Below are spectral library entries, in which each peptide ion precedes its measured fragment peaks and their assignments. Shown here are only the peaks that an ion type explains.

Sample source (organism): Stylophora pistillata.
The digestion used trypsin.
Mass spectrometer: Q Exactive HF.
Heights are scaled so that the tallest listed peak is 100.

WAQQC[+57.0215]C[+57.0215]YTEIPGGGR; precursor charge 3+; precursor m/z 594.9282
101.0714  4 <Q immonium>,
102.0553  4 <E immonium>,
136.0758  18 <Y immonium>,
159.0916  7 <W immonium>,
175.1190  6 <y1>,
213.0870  3 <int. TE-H2O>,
222.1219  24 <y5(2+)>,
231.0974  5 <int. TE>,
257.1247  3 <int. QQ>,
258.1231  4 <b2>,
346.1834  15 <y4>,
426.2088  6 <y5-NH3>,
443.2363  100 <y5>,
514.2399  4 <b4>,
556.3210  14 <y6>,
667.3514  3 <y7-H2O>,
674.2715  3 <b5>,
685.3626  12 <y7>,
786.4116  14 <y8>,
834.3018  7 <b6>,
997.3672  3 <b7>,
1080.3975  5 <b8-H2O>
Chance of being right: 99%